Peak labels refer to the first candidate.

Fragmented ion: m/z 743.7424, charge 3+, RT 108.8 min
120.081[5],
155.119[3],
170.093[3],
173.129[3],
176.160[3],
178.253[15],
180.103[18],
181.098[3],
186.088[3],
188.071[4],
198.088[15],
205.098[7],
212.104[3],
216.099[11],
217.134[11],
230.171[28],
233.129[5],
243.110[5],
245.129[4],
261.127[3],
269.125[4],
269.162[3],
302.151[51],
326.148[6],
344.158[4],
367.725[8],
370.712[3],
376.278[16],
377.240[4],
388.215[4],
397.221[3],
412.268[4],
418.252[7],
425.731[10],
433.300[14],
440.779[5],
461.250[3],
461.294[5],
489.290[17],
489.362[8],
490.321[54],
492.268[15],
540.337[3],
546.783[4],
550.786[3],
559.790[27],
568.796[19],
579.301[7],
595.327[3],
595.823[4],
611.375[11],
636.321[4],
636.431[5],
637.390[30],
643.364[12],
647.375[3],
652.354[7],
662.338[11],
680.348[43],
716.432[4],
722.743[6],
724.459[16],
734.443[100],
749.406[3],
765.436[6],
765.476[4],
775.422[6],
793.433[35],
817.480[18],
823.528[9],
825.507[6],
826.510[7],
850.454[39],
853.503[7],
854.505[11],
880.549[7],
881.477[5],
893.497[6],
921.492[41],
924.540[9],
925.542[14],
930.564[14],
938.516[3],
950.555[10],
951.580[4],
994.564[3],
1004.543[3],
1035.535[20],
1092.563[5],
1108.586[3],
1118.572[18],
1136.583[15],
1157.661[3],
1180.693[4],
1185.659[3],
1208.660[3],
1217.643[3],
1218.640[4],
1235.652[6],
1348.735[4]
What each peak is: 376.278 -> y_1; 433.300 -> y_2; 490.321 -> y_3; 637.390 -> y_4; 734.443 -> y_5; 367.725 -> y_5^2+; 881.477 -> y_6; 994.564 -> y_7; 377.240 -> b_1; 492.268 -> b_2; 579.301 -> b_3; 680.348 -> b_4; 793.433 -> b_5; 850.454 -> b_6; 921.492 -> b_7; 1035.535 -> b_8; 1136.583 -> b_9; 1235.652 -> b_10; 1348.735 -> b_11; 817.480 -> y_6-64; 930.564 -> y_7-64; 662.338 -> b_4-18; 1118.572 -> b_9-18; 1217.643 -> b_10-18; 652.354 -> a_4; 765.436 -> a_5; 893.497 -> a_7; 1108.586 -> a_9; 186.088 -> internal AN; 198.088 -> internal NT-18; 205.098 -> internal FG; 216.099 -> internal NT; 217.134 -> internal PF-28; 243.110 -> internal GAN; 245.129 -> internal PF; 261.127 -> internal LM(+15.99); 302.151 -> internal PFG; 344.158 -> internal GANT; 120.081 -> F immonium; 230.171 -> whole tag; 1218.640 -> b_10-18 isotope
Proposed peptide: (+229.16)-FDSTIGANTVLM(+15.99)PFGGK(+229.16) (confidence 99%)
Mods: a TMT 6/10/11-plex tag on the N-terminus, oxidation on M12 and a TMT 6/10/11-plex tag on K17
Formula: C95[13C]8H163N21[15N]2O29S
Monoisotopic mass: 2228.1917 Da
Precursor error: +6.1 ppm
Intensity explained: 64%
Protein: Phosphoribosylformylglycinamidine synthase (Dhaf_1471, B8FNZ8)
Organism: Desulfitobacterium hafniense
Residues the ladder does not order: none

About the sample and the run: Sample organism: Desulfitobacterium hafniense DCB-2. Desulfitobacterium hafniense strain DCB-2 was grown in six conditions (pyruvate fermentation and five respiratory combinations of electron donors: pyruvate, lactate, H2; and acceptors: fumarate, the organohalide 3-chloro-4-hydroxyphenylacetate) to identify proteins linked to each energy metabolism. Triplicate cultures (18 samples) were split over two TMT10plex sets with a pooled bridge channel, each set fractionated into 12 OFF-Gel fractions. Conditions of this sample: strain: DCB-2; material: cells; extract: OFF-Gel peptide fraction; fraction: 06. Proteins were cut into peptides with trypsin. Tandem mass spectra were obtained on Orbitrap Fusion Lumos by means of HCD fragmentation.